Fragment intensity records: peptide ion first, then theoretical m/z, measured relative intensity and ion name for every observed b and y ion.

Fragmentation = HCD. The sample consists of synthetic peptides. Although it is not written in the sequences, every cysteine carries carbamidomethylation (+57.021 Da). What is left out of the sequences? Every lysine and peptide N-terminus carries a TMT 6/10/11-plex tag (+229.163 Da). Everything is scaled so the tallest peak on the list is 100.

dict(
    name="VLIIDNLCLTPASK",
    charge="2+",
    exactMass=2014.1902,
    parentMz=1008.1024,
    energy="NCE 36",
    ms2={329.24: (44, "b1"), 376.28: (17, "y1"), 442.32: (63, "b2"), 463.31: (19, "y2"), 534.34: (3, "y3"), 555.41: (59, "b3"), 631.40: (100, "y4"), 668.49: (22, "b4"), 732.45: (27, "y5"), 783.52: (39, "b5"), 845.53: (11, "y6"), 897.56: (22, "b6"), 1005.56: (19, "y7"), 1010.64: (16, "b7"), 1118.64: (7, "y8"), 1170.68: (11, "b8"), 1232.69: (15, "y9"), 1283.76: (9, "b9"), 1347.71: (12, "y10"), 1384.81: (10, "b10"), 1460.80: (11, "y11"), 1552.90: (2, "b12"), 1573.88: (5, "y12"), 1686.97: (5, "y13")}
)

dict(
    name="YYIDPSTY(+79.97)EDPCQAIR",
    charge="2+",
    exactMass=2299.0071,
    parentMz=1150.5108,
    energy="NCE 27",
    ms2={175.12: (6, "y1"), 288.20: (1, "y2"), 359.24: (2, "y3"), 393.23: (9, "b1"), 556.30: (9, "b2"), 669.38: (13, "b3"), 744.38: (77, "y6"), 784.41: (100, "b4"), 859.41: (3, "y7"), 1069.54: (1, "b7"), 1441.61: (1, "b9"), 1516.61: (45, "y12"), 1556.64: (26, "b10"), 1631.64: (4, "y13"), 1744.72: (2, "y14"), 1907.79: (1, "y15")}
)

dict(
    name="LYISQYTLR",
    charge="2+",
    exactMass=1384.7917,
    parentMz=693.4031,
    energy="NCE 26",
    ms2={175.12: (61, "y1"), 288.20: (7, "y2"), 343.25: (81, "b1"), 389.25: (4, "y3"), 506.32: (43, "b2"), 619.40: (31, "b3"), 680.37: (4, "y5"), 706.43: (11, "b4"), 767.40: (33, "y6"), 834.49: (35, "b5"), 880.49: (31, "y7"), 997.56: (26, "b6"), 1043.55: (100, "y8"), 1098.60: (30, "b7"), 1211.69: (22, "b8")}
)

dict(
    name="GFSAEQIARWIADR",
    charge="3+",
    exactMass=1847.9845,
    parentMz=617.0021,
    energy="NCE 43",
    ms2={175.12: (100, "y1"), 287.19: (9, "b1"), 290.15: (5, "y2"), 361.18: (15, "y3"), 434.26: (10, "b2"), 444.25: (2, "y7++"), 474.27: (9, "y4"), 500.79: (2, "y8++"), 521.29: (19, "b3"), 564.82: (10, "y9++"), 592.33: (28, "b4"), 595.33: (13, "b9++"), 660.35: (16, "y5"), 688.37: (4, "b10++"), 708.37: (3, "y12++"), 721.37: (24, "b5"), 744.91: (4, "b11++"), 780.43: (3, "b12++"), 837.94: (10, "b13++"), 849.43: (15, "b6"), 962.51: (1, "b7"), 1033.55: (2, "b8")}
)